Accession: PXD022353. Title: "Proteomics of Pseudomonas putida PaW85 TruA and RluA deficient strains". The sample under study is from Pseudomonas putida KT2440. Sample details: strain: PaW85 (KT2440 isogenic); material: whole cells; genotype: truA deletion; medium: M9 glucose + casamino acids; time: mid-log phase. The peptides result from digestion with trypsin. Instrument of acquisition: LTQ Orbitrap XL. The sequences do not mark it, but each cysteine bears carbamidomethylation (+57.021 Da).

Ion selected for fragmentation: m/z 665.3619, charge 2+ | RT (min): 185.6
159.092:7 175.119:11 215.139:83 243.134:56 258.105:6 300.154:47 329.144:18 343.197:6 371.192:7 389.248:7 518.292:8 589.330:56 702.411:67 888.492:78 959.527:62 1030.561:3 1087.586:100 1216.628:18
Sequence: IEGAAWLAETIR (more likely than not) or LEGAAWLAETIR (less likely)
Peak identities (best match):
- 159.092: Imm-W
- 175.119: y1
- 215.139: a2
- 243.134: b2
- 258.105: int(EGA)
- 300.154: b3
- 329.144: int(EGAA)
- 343.197: y6-NH3(2+)
- 371.192: b4
- 389.248: y3
- 518.292: y4
- 589.330: y5
- 702.411: y6
- 888.492: y7
- 959.527: y8
- 1030.561: y9
- 1087.586: y10
- 1216.628: y11